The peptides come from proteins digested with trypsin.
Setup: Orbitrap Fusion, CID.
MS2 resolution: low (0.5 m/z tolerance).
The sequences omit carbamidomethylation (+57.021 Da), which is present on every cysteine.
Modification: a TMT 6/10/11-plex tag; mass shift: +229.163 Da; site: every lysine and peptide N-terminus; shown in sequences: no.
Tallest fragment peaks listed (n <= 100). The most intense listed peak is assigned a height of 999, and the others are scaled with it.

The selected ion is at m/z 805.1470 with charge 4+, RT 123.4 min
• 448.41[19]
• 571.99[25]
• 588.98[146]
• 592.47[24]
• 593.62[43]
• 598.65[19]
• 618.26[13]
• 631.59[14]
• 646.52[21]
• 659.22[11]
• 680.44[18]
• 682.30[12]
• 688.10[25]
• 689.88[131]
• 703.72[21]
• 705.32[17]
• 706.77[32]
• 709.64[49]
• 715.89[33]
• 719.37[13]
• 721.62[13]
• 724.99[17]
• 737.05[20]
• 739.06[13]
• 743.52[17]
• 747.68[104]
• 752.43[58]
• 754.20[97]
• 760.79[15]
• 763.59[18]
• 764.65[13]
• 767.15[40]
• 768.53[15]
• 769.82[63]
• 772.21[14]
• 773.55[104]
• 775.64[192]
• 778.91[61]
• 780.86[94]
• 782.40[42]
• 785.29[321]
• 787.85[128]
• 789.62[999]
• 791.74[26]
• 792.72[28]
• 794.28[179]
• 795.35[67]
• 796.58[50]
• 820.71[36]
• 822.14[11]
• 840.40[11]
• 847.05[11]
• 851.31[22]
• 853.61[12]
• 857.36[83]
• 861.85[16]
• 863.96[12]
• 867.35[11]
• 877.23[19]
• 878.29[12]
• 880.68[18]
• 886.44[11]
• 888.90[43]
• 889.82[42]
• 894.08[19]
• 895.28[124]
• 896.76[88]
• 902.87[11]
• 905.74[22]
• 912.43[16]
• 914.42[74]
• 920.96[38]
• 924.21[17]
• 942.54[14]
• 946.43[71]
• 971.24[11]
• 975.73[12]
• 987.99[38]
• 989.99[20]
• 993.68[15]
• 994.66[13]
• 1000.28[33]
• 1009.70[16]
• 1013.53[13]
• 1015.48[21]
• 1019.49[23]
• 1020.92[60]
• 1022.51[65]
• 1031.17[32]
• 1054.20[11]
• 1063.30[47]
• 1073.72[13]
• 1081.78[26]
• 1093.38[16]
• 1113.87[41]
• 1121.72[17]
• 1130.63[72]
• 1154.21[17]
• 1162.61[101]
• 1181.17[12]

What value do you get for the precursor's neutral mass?
3216.559 Da = 4 × (m/z − 1.00728).

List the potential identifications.
FTNSDTPTSFNHM(+15.99)DSDKLSGLWSR - almost certain, 99%

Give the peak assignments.
592.47 = b3; 689.88 = y10(2+); 780.86 = b12-18(2+); 789.62 = b12(2+); 794.28 = b5; 795.35 = b5 isotope; 888.90 = y13(2+); 895.28 = b6; 920.96 = b14(2+); 1019.49 = y15(2+)

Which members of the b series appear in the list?
b3, b5, b6, b12 and b14.

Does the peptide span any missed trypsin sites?
The enzyme failed to cut after K17, giving a count of 1.

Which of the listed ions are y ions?
y10, y13 and y15.

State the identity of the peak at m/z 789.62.
mz=789.62; ion=b12(2+); description=the first 12 residues (FTNSDTPTSFNH), charge 2+